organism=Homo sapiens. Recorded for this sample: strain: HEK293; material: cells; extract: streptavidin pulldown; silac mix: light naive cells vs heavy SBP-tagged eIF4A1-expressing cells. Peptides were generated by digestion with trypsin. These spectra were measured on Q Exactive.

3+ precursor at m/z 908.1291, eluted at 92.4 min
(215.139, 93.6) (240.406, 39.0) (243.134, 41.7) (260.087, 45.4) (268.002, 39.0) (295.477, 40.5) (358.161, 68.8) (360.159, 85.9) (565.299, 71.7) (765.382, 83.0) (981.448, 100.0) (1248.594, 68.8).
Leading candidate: EIDMLLK(+8.01)EYLLSGDISEAEHC(+57.02)LK(+8.01)
P(correct): 0.60
Observed mass: 2721.365 Da
Marked peaks: y4 565.30, y6 765.38, y8 981.45, b2 243.13, b3 358.16, y11-H2O 1248.59, a2 215.14, internal-SGD 260.09, internal-IDM 360.16